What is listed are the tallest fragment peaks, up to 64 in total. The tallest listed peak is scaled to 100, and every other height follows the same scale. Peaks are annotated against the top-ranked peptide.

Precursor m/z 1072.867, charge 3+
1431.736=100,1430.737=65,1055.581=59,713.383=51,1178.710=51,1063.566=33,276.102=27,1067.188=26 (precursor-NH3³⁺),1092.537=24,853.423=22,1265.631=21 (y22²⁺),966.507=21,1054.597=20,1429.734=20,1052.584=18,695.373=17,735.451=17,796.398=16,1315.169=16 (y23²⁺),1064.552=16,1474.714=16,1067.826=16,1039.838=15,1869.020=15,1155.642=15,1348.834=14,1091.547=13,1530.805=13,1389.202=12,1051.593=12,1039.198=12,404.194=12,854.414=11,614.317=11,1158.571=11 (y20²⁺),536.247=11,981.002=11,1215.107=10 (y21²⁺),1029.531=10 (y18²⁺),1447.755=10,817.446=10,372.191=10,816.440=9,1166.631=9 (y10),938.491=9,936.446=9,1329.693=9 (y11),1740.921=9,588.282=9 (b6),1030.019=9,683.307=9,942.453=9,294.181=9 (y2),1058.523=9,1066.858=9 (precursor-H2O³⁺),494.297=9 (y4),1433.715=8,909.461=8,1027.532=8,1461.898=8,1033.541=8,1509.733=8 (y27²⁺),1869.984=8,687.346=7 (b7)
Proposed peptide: TPAGNFVTLEEGKGDLEEYGHDLLHTVFK
Posterior probability: 0.90
Modifications: none | Calculated mass: 3215.5775 Da | Source protein: Nicotinamide phosphoribosyltransferase (Nampt, Q99KQ4) | Residues: 435-463 | Observed mass: 3215.579 Da | Order not shown by the fragments: T1-P2, A3-F6, G12-E18, G20-H25, T26-V27, F28-K29

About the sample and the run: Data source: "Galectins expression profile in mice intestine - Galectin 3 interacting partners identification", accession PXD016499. Sampled organism(s): Mus musculus. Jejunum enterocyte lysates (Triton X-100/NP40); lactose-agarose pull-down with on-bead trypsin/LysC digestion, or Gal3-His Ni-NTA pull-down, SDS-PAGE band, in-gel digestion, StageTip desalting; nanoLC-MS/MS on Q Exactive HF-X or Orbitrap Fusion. The sample: strain: C57BL/6; material: jejunum enterocytes. Proteins were subjected to digestion with trypsin. Fragmentation was done with HCD.